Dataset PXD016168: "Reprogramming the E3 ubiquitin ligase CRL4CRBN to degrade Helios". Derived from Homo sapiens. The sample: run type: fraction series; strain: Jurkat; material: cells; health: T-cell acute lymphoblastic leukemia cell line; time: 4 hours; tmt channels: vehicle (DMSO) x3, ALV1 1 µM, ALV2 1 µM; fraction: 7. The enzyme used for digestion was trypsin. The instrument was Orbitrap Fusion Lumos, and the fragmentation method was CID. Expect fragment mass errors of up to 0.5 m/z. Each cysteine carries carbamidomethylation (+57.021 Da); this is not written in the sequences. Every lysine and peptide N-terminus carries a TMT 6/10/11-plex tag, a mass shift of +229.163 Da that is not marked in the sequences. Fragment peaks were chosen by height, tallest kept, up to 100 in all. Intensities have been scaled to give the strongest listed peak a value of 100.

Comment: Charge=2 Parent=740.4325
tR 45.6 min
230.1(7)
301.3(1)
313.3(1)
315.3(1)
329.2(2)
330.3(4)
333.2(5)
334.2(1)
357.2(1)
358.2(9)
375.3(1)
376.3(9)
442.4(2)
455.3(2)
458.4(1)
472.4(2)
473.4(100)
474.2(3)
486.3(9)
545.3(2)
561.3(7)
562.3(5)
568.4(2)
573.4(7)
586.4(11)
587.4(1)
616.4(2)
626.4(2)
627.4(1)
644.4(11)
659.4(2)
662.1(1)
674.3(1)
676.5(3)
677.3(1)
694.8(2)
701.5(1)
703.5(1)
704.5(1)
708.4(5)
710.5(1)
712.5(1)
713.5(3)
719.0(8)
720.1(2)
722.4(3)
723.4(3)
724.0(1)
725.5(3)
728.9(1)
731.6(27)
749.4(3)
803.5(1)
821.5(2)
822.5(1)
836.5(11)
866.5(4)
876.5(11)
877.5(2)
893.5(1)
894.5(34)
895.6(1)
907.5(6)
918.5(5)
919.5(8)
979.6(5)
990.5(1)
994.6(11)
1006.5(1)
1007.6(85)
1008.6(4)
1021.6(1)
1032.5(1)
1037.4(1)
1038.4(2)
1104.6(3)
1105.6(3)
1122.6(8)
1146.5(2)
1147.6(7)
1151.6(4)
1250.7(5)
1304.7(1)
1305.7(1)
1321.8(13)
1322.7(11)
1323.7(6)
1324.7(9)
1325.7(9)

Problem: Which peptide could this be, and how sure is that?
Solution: QQSASYIPK [0.99]

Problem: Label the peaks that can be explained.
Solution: 330.3 -> a1; 358.2 -> b1; 376.3 -> y1; 473.4 -> y2; 474.2 -> y2 isotope; 486.3 -> b2; 573.4 -> b3; 586.4 -> y3; 587.4 -> y3 isotope; 616.4 -> a4; 644.4 -> b4; 713.5 -> b5-H2O; 731.6 -> prec-H2O++; 749.4 -> y4; 836.5 -> y5; 866.5 -> a6; 876.5 -> b6-H2O; 894.5 -> b6; 895.6 -> b6 isotope; 907.5 -> y6; 979.6 -> a7; 994.6 -> y7; 1007.6 -> b7; 1008.6 -> b7 isotope; 1104.6 -> b8; 1105.6 -> y8-NH3; 1122.6 -> y8

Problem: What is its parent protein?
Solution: Serine/threonine-protein kinase LATS1 (LATS1, O95835), residues 1021 to 1029.

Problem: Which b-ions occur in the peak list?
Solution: b1, b2, b3, b4, b6, b7 and b8.